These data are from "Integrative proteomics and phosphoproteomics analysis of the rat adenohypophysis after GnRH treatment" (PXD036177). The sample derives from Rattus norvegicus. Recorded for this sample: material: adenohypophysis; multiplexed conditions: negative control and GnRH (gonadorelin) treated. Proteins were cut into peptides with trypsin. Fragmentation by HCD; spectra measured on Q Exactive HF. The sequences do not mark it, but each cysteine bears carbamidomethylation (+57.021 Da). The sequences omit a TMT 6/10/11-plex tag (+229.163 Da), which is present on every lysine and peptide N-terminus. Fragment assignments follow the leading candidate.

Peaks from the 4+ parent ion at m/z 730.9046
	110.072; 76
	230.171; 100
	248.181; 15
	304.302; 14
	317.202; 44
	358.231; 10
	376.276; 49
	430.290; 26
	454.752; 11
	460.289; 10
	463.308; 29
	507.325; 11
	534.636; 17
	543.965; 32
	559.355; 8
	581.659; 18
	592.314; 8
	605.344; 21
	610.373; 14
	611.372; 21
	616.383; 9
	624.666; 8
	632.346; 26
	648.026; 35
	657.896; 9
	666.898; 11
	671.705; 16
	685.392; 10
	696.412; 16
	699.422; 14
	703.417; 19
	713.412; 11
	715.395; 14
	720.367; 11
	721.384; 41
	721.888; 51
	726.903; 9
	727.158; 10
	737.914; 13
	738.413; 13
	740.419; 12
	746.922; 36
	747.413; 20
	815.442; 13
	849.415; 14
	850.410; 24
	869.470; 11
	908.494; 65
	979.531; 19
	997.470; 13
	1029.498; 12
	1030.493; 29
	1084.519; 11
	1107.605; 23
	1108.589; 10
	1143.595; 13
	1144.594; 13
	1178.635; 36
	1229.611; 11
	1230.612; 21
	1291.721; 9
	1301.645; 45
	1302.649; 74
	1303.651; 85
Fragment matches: y4 460.29, y5 +V 559.36, y6 +H 696.41, y8 +PN[Deamidated] 908.49, y8++ 454.75, y9 +A 979.53, y10 +Q 1107.61, y11 +A 1178.64, y12 +L 1291.72, b5++ 507.33, b7++ +FA 616.38, b8++ +T 666.90, b9++ +C 746.92, b10++ +H 815.44, b10+++ 543.97, b11+++ +L 581.66, b12+++ +A 605.34, b13+++ +Q 648.03, b14+++ +A 671.71, b8-H2O++ 657.90, b9-H2O++ 737.91, b9-NH3++ 738.41, H immonium 110.07, tag ion 230.17
Best match: KPVTEFATCHLAQAPN[Deamidated]HVVVSR
ID confidence: strong
Molecular formula: C124[13C]8H212N34[15N]2O36S | Monoisotopic mass: 2919.5795 Da | Cleavages seen: 12 of 21 | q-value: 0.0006 | Residues whose order the peaks leave open: K1-E5, F6-A7, P15-N16, V19-R22